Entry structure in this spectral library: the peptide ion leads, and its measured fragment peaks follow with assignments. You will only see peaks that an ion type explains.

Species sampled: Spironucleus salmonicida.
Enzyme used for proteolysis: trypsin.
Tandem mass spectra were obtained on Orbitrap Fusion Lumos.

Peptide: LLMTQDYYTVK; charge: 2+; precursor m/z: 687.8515
1. 147.112 / 4 y(1)
2. 199.180 / 87 a(2)
3. 227.174 / 59 b(2)
4. 347.228 / 13 y(3)
5. 673.352 / 28 y(5)
6. 788.379 / 36 y(6)
7. 916.438 / 43 y(7)
8. 1017.487 / 75 y(8)
9. 1148.526 / 100 y(9)
Match confidence: firm

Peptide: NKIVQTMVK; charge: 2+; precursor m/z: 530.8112
1. 129.102 / 57 y(1)-H2O
2. 130.086 / 8 y(1)-NH3
3. 147.113 / 26 y(1)
4. 226.118 / 27 b(2)-NH3
5. 233.095 / 6 internal TM
6. 243.145 / 28 b(2)
7. 246.181 / 7 y(2)
8. 329.181 / 6 internal VQT
9. 339.202 / 17 b(3)-NH3
10. 356.228 / 26 b(3)
11. 478.269 / 9 y(4)
12. 522.299 / 17 precursor-NH3++
13. 589.298 / 6 y(5)-NH3
14. 606.322 / 26 y(5)
15. 705.395 / 90 y(6)
16. 815.436 / 6 b(7)
17. 818.479 / 100 y(7)
Match confidence: firm

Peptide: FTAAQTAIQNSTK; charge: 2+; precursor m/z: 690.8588
1. 120.081 / 28 Imm-F
2. 129.102 / 5 y(1)-H2O
3. 143.081 / 6 internal AA
4. 145.097 / 3 internal TA-CO
5. 147.112 / 5 y(1)
6. 155.081 / 3 internal TA-H2O
7. 173.092 / 6 internal TA
8. 200.103 / 5 internal AQ
9. 221.128 / 36 a(2)
10. 231.112 / 69 b(2)-H2O
11. 244.129 / 7 internal TAA
12. 249.122 / 18 b(2)
13. 271.139 / 4 internal AAQ
14. 302.149 / 62 b(3)-H2O
15. 320.159 / 23 b(3)
16. 335.191 / 5 y(3)
17. 363.201 / 5 a(4)
18. 372.186 / 5 internal TAAQ
19. 373.186 / 6 b(4)-H2O
20. 391.196 / 14 b(4)
21. 414.233 / 6 internal QTAI
22. 449.233 / 24 y(4)
23. 486.757 / 5 y(9)-H2O++
24. 522.274 / 5 y(10)-H2O++
25. 557.797 / 4 y(11)-H2O++
26. 559.281 / 11 y(5)-H2O
27. 560.267 / 6 y(5)-NH3
28. 577.292 / 41 y(5)
29. 761.414 / 60 y(7)
30. 862.460 / 100 y(8)
31. 972.508 / 14 y(9)-H2O
32. 973.495 / 39 y(9)-NH3
33. 990.519 / 52 y(9)
34. 1061.555 / 51 y(10)
35. 1132.590 / 50 y(11)
Match confidence: firm

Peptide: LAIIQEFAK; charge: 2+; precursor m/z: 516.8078
1. 157.133 / 29 a(2)
2. 185.128 / 43 b(2)
3. 242.149 / 6 internal IQ
4. 258.108 / 7 internal QE
5. 298.211 / 7 b(3)
6. 365.217 / 25 y(3)
7. 371.193 / 8 internal IQE
8. 405.175 / 8 internal QEF
9. 494.260 / 25 y(4)
10. 622.317 / 61 y(5)
11. 735.401 / 100 y(6)
12. 848.485 / 65 y(7)
13. 919.524 / 42 y(8)
Match confidence: firm